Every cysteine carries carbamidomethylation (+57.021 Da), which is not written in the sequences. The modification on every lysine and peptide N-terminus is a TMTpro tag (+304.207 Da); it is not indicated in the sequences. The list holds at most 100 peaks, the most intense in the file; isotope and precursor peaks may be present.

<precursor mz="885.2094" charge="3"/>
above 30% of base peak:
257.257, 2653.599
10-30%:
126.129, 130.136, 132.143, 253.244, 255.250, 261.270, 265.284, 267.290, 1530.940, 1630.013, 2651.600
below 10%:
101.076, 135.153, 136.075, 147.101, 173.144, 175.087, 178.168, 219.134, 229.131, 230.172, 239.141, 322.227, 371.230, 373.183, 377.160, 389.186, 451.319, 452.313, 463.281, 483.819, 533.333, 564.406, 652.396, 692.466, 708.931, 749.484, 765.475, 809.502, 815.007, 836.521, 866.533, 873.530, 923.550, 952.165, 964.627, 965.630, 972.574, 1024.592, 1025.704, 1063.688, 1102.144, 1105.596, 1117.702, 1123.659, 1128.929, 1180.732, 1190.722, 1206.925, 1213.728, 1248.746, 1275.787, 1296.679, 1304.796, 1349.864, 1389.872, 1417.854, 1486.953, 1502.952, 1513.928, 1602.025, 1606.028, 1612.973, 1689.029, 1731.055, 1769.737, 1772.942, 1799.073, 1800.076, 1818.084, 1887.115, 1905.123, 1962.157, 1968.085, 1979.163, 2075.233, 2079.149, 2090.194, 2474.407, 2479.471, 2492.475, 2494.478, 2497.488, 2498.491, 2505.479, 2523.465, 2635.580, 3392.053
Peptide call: DLKPQNILVTSSGQIK (secure, 99%)
Mods: only the fixed ones
Precursor error: +2.6 ppm
Bonds covered: 14 of 15
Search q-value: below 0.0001
Precursor neutral mass: 2652.606 Da
Interpreted peaks:
126.13	reporter
130.14	reporter
132.14	reporter
135.15	reporter
451.32	y1
533.33	b2
564.41	y2
692.47	y3
749.48	y4
836.52	y5
923.55	y6
965.63	b3
972.57	b13-H2O++
1024.59	y7
1102.14	b15++
1117.70	y15++
1123.66	y8
1190.72	b5
1304.80	b6
1389.87	a7
1417.85	b7
1502.95	a8
1513.93	b8-NH3
1530.94	b8
1602.03	a9
1612.97	b9-NH3
1630.01	b9
1731.06	b10
1800.08	b11-H2O
1818.08	b11
1887.12	b12-H2O
1905.12	b12
1962.16	b13
2090.19	b14
2653.60	precursor

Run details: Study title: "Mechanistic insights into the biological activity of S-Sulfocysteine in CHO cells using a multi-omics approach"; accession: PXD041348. Source organism: Cricetulus griseus. Experimental condition: run type: fraction series; strain: CHO-K1 GS; material: cells; extract: tryptic peptides, high pH reversed-phase fraction; fraction: fraction 4. The sample was digested using trypsin. The peptides were measured on timsTOF Pro.